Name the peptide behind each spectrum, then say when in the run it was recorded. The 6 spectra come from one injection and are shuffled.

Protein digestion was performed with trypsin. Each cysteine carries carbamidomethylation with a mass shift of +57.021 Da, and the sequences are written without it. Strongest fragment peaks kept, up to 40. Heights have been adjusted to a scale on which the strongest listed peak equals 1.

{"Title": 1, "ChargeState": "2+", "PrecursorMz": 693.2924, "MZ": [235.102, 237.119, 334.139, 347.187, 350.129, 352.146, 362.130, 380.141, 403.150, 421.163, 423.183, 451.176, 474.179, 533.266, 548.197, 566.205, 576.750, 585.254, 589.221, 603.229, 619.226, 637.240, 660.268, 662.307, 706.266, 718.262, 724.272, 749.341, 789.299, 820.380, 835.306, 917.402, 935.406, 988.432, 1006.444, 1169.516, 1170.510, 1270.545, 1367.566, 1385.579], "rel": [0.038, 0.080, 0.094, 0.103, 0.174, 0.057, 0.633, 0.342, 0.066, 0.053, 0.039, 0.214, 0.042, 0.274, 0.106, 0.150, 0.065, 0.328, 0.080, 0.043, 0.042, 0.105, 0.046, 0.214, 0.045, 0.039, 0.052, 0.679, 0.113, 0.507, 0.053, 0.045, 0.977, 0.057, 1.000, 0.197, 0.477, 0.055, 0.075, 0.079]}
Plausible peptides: {"DTYADASEWEAK": "99%"}
Annotation: 347.187: y3, 350.129: internal YAD, 352.146: a3, 362.130: b3-H2O, 380.141: b3, 423.183: a4, 451.176: b4, 533.266: y4, 548.197: b5-H2O, 566.205: b5, 576.750: y10-NH3^2+, 585.254: y10^2+, 619.226: b6-H2O, 637.240: b6, 662.307: y5, 706.266: b7-H2O, 724.272: b7, 749.341: y6, 820.380: y7, 835.306: b8-H2O, 917.402: y8-H2O, 935.406: y8, 988.432: y9-H2O, 1006.444: y9, 1169.516: y10, 1270.545: y11, 1385.579: parent
Recorded at 29.9 min

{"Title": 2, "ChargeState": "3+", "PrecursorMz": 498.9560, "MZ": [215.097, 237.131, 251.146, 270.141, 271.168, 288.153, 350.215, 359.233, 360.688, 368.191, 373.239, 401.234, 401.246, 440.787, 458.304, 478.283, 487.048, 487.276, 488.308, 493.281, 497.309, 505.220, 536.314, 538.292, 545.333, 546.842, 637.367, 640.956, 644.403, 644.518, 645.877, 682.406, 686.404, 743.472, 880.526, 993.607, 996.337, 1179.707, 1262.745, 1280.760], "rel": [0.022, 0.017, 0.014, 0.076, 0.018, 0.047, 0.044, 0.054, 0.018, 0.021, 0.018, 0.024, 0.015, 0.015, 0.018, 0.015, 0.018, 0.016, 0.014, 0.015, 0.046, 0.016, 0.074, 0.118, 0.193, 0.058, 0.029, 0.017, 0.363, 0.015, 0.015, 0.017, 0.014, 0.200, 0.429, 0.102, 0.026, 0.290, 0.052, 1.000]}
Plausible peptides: {"DVTSVIHVVSVAIR": "99%"}
Annotation: 215.097: b2, 237.131: internal HV, 251.146: internal IH, 288.153: a3, 350.215: internal VIH, 359.233: y3, 401.234: internal TSVI, 458.304: y4, 488.308: y9-H2O^2+, 493.281: parent-NH3^3+, 497.309: y9^2+, 545.333: y5, 546.842: y10^2+, 644.403: y6, 743.472: y7, 880.526: y8, 993.607: y9, 1179.707: y11, 1262.745: y12-H2O, 1280.760: y12
Recorded at 73.4 min

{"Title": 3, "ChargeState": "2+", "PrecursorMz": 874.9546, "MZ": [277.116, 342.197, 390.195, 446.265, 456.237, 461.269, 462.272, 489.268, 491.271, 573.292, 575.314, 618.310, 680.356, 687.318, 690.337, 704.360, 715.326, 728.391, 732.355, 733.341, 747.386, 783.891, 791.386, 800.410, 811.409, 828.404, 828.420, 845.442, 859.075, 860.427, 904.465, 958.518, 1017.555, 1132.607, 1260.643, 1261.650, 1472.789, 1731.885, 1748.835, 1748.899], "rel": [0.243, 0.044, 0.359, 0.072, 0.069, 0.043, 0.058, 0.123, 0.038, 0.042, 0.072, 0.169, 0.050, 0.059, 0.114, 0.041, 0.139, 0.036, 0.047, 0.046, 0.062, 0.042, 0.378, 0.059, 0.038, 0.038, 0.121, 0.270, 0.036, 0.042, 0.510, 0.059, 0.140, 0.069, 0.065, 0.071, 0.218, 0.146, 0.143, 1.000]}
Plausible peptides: {"FELVENILTDEIASR": "99%"}
Annotation: 277.116: b2, 390.195: b3, 446.265: y4, 489.268: b4, 575.314: y5, 618.310: b5, 680.356: y12^2+, 690.337: y6, 704.360: a6, 715.326: b6-NH3, 728.391: y13-NH3^2+, 732.355: b6, 791.386: y7, 828.420: b7-NH3, 845.442: b7, 904.465: y8, 958.518: b8, 1017.555: y9, 1260.643: y11, 1261.650: y11 isotope, 1472.789: y13, 1748.899: parent
Recorded at 79.8 min

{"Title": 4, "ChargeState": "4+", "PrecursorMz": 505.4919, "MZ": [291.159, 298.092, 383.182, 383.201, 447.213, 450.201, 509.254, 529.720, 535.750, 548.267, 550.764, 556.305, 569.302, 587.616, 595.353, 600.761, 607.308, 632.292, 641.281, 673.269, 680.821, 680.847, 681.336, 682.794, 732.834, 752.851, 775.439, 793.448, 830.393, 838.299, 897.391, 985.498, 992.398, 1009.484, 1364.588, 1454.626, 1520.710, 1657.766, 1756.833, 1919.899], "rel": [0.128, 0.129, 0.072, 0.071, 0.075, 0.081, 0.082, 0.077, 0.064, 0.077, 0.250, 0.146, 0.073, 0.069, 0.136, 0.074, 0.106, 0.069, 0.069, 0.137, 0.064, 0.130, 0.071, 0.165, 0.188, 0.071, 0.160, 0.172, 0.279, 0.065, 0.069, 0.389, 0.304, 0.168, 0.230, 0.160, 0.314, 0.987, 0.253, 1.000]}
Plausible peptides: {"VYVHCFLDGRDTPPASGK": "99%"}
Annotation: 550.764: y11^2+, 556.305: y6, 607.308: y12^2+, 641.281: b5-H2O, 680.847: y13^2+, 985.498: y10, 1520.710: y14, 1657.766: b14, 1756.833: y16, 1919.899: y17
Recorded at 27.8 min

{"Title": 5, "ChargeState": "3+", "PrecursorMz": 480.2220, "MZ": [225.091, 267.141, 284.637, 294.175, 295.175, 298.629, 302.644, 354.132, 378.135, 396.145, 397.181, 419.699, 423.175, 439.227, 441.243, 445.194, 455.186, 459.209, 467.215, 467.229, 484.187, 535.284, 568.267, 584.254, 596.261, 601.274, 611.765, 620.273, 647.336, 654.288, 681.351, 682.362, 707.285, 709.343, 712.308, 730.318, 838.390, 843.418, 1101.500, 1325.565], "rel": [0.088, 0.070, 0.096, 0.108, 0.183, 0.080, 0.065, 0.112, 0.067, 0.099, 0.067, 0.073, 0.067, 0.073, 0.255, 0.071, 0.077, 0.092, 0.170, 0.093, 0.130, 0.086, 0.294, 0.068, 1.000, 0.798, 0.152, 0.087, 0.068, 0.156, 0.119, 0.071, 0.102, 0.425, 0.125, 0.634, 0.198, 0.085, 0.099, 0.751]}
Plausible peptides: {"LSHEELECFFK": "99%"}
Annotation: 294.175: y2, 419.699: b7^2+, 439.227: a4, 441.243: y3, 467.229: b4, 568.267: a5, 584.254: y4-NH3, 596.261: b5, 601.274: y4, 654.288: y10-H2O^2+, 681.351: a6, 709.343: b6, 712.308: y5-H2O, 730.318: y5, 838.390: b7, 843.418: y6, 1101.500: y8, 1325.565: y10
Recorded at 44.4 min

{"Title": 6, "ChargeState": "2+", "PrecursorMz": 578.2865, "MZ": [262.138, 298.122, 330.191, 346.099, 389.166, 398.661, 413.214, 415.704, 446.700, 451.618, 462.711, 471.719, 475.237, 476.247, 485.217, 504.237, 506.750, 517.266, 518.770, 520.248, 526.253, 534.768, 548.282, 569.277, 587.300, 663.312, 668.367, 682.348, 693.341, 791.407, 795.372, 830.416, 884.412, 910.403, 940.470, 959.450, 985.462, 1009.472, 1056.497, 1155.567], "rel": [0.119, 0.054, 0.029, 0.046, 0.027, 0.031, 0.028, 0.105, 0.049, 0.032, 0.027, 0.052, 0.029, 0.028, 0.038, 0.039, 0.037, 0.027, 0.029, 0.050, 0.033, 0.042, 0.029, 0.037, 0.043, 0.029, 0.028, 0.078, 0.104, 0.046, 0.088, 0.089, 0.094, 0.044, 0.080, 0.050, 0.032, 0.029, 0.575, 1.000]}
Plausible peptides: {"VPEHFANVDK": "99%"}
Annotation: 262.138: y2, 415.704: y7^2+, 471.719: y8-NH3^2+, 520.248: y9-NH3^2+, 569.277: parent-H2O^2+, 663.312: b6-H2O, 693.341: y6, 795.372: b7, 830.416: y7, 959.450: y8, 1009.472: b9, 1056.497: y9, 1155.567: parent
Recorded at 9.1 min